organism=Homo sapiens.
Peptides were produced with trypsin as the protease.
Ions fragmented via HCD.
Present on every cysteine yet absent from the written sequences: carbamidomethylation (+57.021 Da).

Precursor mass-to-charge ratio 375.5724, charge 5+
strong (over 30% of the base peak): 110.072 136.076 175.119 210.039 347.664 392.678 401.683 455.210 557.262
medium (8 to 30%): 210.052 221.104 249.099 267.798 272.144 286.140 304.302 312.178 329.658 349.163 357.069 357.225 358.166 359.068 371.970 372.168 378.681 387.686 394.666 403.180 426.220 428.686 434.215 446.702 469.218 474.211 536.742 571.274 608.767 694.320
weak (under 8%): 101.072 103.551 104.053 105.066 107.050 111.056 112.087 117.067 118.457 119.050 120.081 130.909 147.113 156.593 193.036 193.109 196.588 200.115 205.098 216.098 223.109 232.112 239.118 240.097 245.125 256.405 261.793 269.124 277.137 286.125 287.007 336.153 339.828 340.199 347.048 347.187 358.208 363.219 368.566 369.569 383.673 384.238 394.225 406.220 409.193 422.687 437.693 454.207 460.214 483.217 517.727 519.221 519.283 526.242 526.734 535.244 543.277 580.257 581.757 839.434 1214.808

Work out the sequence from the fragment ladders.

The precursor appears at m/z 375.5724 with charge 5+; its neutral mass is 1872.826 Da.

y ladder, starting at 19.018 for water plus a proton, read from the C-terminus:
y1 175.119: +156.101 = R
y2 312.178: +137.059 = H
y3 426.220: +114.042 = N
y4 557.262: +131.042 = M
y5 694.320: +137.058 = H
Beyond the last y ion, up to the whole peptide (MH+): 1179.51 = a gap, not read here

Take a proton (1.007) as the start and read the b series from the N-terminus:
b(n) 200.115: +199.108 = tentatively A + Q, order unknown
b(n) 347.187: +147.072 = F
b(n) 434.215: +87.028 = S
b(n) 571.274: +137.059 = H

b 571.274 plus y 694.320 differs from the neutral mass plus two protons by 609.25 = a gap, not read here

So far the sequence reads [gap 199.108]FSH[gap 609.25]HMNHR, with masses in place of the unread parts.

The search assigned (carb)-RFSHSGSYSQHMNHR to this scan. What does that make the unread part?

199.108 Da is (carb)-R, whose residues add up to 199.107.
609.25 Da is SGSYSQ, whose residues add up to 609.239.
The whole peptide comes to 1872.819 Da, against 1872.826 measured.

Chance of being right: 0.99
What each peak is: 136.076 = imm Y; 110.072 = imm H; 175.119 = y1; 401.683 = b7^2+; 347.664 = y5^2+; 392.678 = b7-18^2+; 557.262 = y4; 455.210 = y7^2+; 426.220 = y3; 403.180 = y6-17^2+; 358.166 = b6^2+; 286.140 = b4^2+; 571.274 = b4; 329.658 = b5^2+; 349.163 = b6-18^2+; 434.215 = b3; 474.211 = b8-18^2+; 372.168 = precursor-17^5+; 608.767 = y10^2+; 312.178 = y2; 371.970 = precursor-18^5+; 694.320 = y5; 536.742 = y8^2+; 112.087 = imm R-17; 101.072 = imm Q; 517.727 = b9-18^2+; 483.217 = b8^2+; 580.257 = y9^2+; 104.053 = imm M; 406.220 = a3; 277.137 = b4-18^2+; 120.081 = imm F; 216.098 = int. SQ; 156.593 = y2^2+; 200.115 = b1; 239.118 = b6^3+; 232.112 = y5^3+; 409.193 = y3-17; 347.187 = b2; 543.277 = a4; 581.757 = b10-18^2+; 526.734 = b9^2+